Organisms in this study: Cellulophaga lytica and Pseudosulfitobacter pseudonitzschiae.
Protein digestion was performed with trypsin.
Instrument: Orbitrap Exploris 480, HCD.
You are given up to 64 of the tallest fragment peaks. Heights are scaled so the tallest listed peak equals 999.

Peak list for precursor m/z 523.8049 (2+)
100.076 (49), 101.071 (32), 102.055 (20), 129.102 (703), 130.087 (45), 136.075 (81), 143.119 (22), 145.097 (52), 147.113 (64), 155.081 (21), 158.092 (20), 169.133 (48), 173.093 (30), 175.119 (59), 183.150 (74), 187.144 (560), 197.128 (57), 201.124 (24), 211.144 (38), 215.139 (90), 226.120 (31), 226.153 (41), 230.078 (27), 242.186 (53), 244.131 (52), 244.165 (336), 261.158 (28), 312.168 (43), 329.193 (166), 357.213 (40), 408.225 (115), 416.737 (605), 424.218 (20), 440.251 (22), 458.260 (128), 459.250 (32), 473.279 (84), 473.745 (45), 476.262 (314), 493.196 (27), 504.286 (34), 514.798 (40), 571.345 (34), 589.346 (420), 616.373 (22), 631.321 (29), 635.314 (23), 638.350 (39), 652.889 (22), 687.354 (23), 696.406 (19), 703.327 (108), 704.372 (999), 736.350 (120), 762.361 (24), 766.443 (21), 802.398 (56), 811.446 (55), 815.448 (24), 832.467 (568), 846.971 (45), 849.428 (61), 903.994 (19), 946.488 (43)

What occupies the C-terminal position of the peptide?
Arginine, i.e. R.

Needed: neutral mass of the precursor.
(m/z − 1.00728) × 2 = 1045.595 Da.

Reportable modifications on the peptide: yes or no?
No.

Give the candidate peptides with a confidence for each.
{"TLKDIFPGR": "very strong"}

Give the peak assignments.
175.119 -> y(1) +R, 329.193 -> y(3) +PG, 476.262 -> y(4) +F, 589.346 -> y(5) +I, 704.372 -> y(6) +D, 832.467 -> y(7) +K, 416.737 -> y(7) 2+, 473.279 -> y(8) 2+ +L, 215.139 -> b(2) +TL, 458.260 -> b(4) +KD, 571.345 -> b(5) +I, 158.092 -> y(1)-NH3, 312.168 -> y(3)-NH3, 815.448 -> y(7)-NH3, 408.225 -> y(7)-NH3 2+, 197.128 -> b(2)-H2O, 440.251 -> b(4)-H2O, 187.144 -> a(2), 514.798 -> prec-H2O 2+, 155.081 -> internal PG, 242.186 -> internal LK, 244.131 -> internal KD, 261.158 -> internal IF, 357.213 -> internal LKD